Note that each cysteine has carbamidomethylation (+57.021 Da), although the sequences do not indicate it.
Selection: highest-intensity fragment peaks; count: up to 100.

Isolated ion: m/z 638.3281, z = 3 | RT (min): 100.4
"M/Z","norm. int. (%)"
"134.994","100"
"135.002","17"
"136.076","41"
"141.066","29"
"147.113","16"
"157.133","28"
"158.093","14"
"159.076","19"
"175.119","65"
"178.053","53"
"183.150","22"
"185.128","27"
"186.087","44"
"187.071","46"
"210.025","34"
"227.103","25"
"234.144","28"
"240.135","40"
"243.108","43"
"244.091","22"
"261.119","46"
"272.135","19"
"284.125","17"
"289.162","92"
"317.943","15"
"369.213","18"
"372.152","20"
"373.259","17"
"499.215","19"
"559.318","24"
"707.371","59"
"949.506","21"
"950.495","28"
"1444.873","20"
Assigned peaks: y(1) +R at 175.12, y(2) +N at 289.16, y(11)(2+) at 707.37, b(2) +AD at 187.07, b(3) +G at 244.09, b(4) +Q at 372.15, y(1)-17 at 158.09, y(2)-17 at 272.14, a(2) at 159.08, imm. Y at 136.08
Hits:
* ADGQKYMFTALIRENR	0.90
PTMs: none
Monoisotopic mass: 1911.9625 Da
Mass error: -0.0 ppm
Matched intensity: 35%
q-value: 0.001
Organism: Leishmania tarentolae
Measured neutral mass: 1911.962 Da

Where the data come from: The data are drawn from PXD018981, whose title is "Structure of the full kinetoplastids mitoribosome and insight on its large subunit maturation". Organisms in this study: Leishmania tarentolae and Trypanosoma cruzi cruzi. Digestion: trypsin. Note that the instrument was Q Exactive.